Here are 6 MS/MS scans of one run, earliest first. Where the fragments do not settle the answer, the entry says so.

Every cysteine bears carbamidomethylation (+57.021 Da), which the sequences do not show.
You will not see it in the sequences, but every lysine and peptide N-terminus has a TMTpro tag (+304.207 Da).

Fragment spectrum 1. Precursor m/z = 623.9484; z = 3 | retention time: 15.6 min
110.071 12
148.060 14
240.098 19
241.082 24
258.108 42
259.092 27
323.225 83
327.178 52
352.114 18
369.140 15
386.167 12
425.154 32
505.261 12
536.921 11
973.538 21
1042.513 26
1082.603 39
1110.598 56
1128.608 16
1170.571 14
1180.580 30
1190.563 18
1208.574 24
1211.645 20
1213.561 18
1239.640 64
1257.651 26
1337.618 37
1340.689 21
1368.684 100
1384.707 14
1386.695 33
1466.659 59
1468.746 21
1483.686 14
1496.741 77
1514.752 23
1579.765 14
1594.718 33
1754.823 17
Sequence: SRTPS[Phospho]ASHEEQQE
Probability: 40%
Other candidates: SRT[Phospho]PSASHEEQQE 35%; SRTPSAS[Phospho]HEEQQE 15%; S[Phospho]RTPSASHEEQQE 5%
Too few site-determining ions to place the modification firmly.
Protein: Small glutamine-rich tetratricopeptide repeat-containing protein alpha (Sgta, Q8BJU0); Protein positions: 303-315; Protein's organism: Mus musculus; Measured neutral mass: 1868.823 Da
Interpreted peaks, taking the likeliest candidate: b_10-98 at 1368.684; b_11-98 at 1496.741; b_9-98 at 1239.640; b_10 at 1466.659; b_8-98 at 1110.598; y_2-18 at 258.108; b_9 at 1337.618; b_11 at 1594.718; a_8 at 1180.580; y_2-17 at 259.092; b_8 at 1208.574; b_7-98 at 973.538; b_8-18 at 1190.563; y_1 at 148.060; imm. H at 110.071; y_3-18 at 386.167

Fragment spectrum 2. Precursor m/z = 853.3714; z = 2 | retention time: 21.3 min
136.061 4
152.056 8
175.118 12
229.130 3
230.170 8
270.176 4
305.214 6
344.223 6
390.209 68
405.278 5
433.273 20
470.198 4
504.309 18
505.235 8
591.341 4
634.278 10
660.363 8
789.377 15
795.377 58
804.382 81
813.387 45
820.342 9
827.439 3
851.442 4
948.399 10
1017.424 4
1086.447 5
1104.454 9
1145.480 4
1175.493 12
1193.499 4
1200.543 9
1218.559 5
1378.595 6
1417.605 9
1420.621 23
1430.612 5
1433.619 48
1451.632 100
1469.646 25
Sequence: QASS[Phospho]QGEEDGSAR
Probability: 99%
Modifications: phosphorylation on S4; Mass error: +0.3 ppm; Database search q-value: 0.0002; Measured neutral mass: 1704.728 Da
Interpreted peaks: parent-98(2+) at 804.382; y_4 at 390.209; b_1 at 433.273; b_2 at 504.309; y_12-98 at 1175.493; y_1 at 175.118; y_6 at 634.278; y_9 at 948.399; y_11-98 at 1104.454; y_8 at 820.342; b_4-98 at 660.363; y_5 at 505.235; intact tag at 305.214; b_9-98 at 1218.559; a_1 at 405.278; b_3 at 591.341; y_10-98 at 1017.424; y_2-17 at 229.130

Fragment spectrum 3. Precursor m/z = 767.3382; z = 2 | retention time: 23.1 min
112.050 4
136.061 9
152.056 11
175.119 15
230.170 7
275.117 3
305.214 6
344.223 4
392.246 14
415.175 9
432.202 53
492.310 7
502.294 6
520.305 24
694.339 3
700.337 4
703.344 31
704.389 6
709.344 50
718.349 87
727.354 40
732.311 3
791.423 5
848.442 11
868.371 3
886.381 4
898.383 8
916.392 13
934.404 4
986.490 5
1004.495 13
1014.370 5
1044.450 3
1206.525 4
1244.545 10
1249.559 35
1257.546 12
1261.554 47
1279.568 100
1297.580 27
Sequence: SQPSSGSS[Phospho]PCR
Probability: 90%
Other candidates: SQPSSGS[Phospho]SPCR 10%
Too few site-determining ions to place the modification firmly.
Modifications: phosphorylation on S8; Mass error: +0.2 ppm; Protein: Actin filament-associated protein 1 (Afap1, Q80YS6); Protein positions: 705-715; Protein's organism: Mus musculus; Measured neutral mass: 1532.662 Da
Interpreted peaks, taking the likeliest candidate: parent-98(2+) at 718.349; y_3 at 432.202; b_2 at 520.305; y_1 at 175.119; b_1 at 392.246; b_8-98 at 1004.495; y_9-98 at 916.392; b_6 at 848.442; y_3-17 at 415.175; a_2 at 492.310; intact tag at 305.214; b_4 at 704.389; b_2-18 at 502.294; b_5 at 791.423; y_9 at 1014.370; y_7-98 at 732.311; y_10-98 at 1044.450

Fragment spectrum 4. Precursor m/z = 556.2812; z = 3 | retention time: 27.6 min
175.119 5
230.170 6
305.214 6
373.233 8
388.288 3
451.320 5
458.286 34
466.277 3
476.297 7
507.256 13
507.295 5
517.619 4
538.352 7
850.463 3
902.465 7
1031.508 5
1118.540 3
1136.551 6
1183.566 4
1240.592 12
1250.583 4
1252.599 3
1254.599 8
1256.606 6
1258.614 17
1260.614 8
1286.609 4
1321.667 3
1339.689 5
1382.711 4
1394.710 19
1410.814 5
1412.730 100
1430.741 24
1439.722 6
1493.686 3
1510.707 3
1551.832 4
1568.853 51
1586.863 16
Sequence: ERENS[Phospho]ESK
Probability: 85%
Modifications: phosphorylation on S5; Mass error: -0.2 ppm; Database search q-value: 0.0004; Protein: Transformation/transcription domain-associated protein (Trrap, Q80YV3); Protein positions: 1247-1254; Protein's organism: Mus musculus; Measured neutral mass: 1665.822 Da
Interpreted peaks: b_5-98 at 902.465; y_2 at 538.352; intact tag at 305.214; y_1 at 451.320; b_6-98 at 1031.508; y_5-98 at 850.463; b_7-98 at 1118.540

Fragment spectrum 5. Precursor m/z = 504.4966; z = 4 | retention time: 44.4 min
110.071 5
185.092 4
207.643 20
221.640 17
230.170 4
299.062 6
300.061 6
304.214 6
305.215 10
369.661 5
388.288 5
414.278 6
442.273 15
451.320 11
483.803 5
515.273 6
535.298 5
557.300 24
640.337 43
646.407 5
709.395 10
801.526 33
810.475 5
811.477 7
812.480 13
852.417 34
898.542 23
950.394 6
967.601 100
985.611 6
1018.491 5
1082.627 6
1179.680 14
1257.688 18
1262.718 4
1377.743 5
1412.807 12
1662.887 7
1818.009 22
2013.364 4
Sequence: HDT[Phospho]PDPS[Phospho]PPRK
Probability: 99%
Modifications: phosphorylation on T3 and phosphorylation on S7; Mass error: +0.1 ppm; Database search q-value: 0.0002; Protein: BUD13 homolog (Bud13, Q8R149); Protein's organism: Mus musculus; Measured neutral mass: 2013.957 Da
Interpreted peaks: y_6-98 at 967.601; b_3-98 at 640.337; b_5-98 at 852.417; y_4 at 801.526; b_2 at 557.300; b_1(2+) at 221.640; b_1 at 442.273; y_8-98 at 1179.680; y_1 at 451.320; intact tag at 305.215; b_5 at 950.394; y_7-98 at 1082.627; y_2(2+) at 304.214; a_1 at 414.278; b_3(2+) at 369.661; imm. H at 110.071

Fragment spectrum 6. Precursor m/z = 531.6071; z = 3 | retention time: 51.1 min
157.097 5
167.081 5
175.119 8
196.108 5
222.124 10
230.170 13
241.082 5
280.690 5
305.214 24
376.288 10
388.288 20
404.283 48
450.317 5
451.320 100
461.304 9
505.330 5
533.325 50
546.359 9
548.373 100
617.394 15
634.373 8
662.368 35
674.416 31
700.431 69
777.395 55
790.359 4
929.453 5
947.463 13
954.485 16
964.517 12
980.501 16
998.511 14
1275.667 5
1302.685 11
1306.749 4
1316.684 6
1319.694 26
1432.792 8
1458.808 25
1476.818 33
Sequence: VEEDTS[Phospho]PK
Probability: 95%
Modifications: phosphorylation on S6; Mass error: +0.2 ppm; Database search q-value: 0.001; Protein: Chromatin assembly factor 1 subunit A (Chaf1a, Q9QWF0); Protein positions: 46-53; Protein's organism: Mus musculus; Measured neutral mass: 1591.799 Da
Interpreted peaks: y_2 at 548.373; y_1 at 451.320; b_4 at 777.395; b_2 at 533.325; b_1 at 404.283; b_3 at 662.368; intact tag at 305.214; y_3-98 at 617.394; b_6-98 at 947.463; a_1 at 376.288; a_3 at 634.373; a_2 at 505.330

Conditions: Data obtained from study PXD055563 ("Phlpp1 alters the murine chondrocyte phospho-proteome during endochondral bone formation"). The sample analysed here came from Mus musculus. Recorded for this sample: material: chondrocytes; extract: phosphopeptide enriched (Fe-NTA); fraction: 10. The protease here was trypsin. Data acquired on Orbitrap Fusion Lumos.